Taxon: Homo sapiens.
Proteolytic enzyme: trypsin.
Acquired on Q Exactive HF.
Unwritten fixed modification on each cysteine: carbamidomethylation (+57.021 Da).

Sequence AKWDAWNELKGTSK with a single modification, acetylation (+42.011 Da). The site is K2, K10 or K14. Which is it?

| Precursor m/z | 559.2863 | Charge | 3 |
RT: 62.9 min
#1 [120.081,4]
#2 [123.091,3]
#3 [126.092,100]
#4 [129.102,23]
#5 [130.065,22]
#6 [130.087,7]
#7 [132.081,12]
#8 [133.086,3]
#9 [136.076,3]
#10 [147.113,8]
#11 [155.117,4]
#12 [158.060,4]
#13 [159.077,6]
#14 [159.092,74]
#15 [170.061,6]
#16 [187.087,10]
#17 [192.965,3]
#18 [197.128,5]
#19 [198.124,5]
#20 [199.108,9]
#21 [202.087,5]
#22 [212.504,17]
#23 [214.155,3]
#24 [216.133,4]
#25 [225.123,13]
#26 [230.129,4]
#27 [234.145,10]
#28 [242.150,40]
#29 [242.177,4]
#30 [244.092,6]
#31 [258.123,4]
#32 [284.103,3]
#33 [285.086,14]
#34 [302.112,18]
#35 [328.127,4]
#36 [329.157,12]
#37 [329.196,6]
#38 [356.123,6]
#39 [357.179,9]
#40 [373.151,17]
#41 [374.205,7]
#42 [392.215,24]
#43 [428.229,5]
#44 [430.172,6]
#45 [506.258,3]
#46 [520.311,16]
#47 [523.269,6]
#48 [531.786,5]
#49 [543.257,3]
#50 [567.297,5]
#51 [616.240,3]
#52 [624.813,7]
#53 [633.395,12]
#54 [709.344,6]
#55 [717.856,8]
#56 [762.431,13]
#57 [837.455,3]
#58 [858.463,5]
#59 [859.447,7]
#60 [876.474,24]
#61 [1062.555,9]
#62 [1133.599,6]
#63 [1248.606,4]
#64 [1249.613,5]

K2, not K10, is consistent with b2 at 242.150, y5 at 520.311 and y8 at 876.474. K2, not K14, is consistent with b2 at 242.150, y4 at 392.215 and y8 at 876.474. AK(ac)WDAWNELKGTSK, with K2 as the site.

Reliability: very high
Annotated peaks: imm. K(ac)-NH3 at 126.092, y3-H2O^2 at 159.092, b2 at 242.150, y4 at 392.215, y8 at 876.474, y1-H2O at 129.102, int(WD) at 302.112, int(WDA) at 373.151, y5 at 520.311, y7 at 762.431, b2-NH3 at 225.123, y6 at 633.395, y2 at 234.145, y9 at 1062.555, int(NEL) at 357.179, y1 at 147.113, y12^2 at 717.856, y1-NH3 at 130.087, y4-H2O at 374.205, y11^2 at 624.813, y8-NH3 at 859.447, int(WNE) at 430.172, int(GT) at 159.077, y10 at 1133.599, int(NE) at 244.092, y9-NH3^2 at 523.269, y12-NH3^2 at 709.344, y10^2 at 567.297, y8-H2O at 858.463, b3 at 428.229, y11+i at 1249.613, y9^2 at 531.786, y11 at 1248.606, y2-H2O at 216.133, int(AW-CO) at 230.129, int(AW) at 258.123, b4 at 543.257, a2 at 214.155